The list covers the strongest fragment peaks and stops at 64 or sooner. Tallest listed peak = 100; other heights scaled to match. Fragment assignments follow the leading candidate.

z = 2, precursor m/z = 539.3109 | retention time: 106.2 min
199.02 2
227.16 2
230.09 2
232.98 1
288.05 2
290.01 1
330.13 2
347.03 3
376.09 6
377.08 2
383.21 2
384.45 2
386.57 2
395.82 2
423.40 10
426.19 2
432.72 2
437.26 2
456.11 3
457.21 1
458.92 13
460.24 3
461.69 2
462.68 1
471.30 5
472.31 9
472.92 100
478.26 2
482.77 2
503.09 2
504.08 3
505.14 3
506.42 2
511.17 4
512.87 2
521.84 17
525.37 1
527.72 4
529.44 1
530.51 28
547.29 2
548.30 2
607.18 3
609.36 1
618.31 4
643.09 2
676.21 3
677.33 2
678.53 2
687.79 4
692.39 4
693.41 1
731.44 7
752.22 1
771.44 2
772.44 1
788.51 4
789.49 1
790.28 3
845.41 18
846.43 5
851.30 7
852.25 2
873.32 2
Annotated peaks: y4 at 347.03, y5 at 460.24, b2 at 471.30, precursor-H2O++ at 530.51, y6 at 607.18, b3 at 618.31, b4 at 731.44, b5 at 788.51, b5 13C at 789.49, b6 at 845.41, b6 13C at 846.43
Assignment: (tmt)-QIFLGGVD (prob. 0.98)
PTMs: a TMT 6/10/11-plex tag on the N-terminus
Calculated monoisotopic mass: 1076.6069 Da
Mass error: +0.3 ppm
Matched intensity: 24%
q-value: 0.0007
Order taken from the database: Q1-I2, V7-D8

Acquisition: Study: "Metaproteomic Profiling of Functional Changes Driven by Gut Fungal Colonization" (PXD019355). Taxonomy: Mus musculus. Digestion enzyme: trypsin. Instrument: Orbitrap Fusion Lumos (fragmentation by CID). MS2 resolution: low (0.5 m/z tolerance).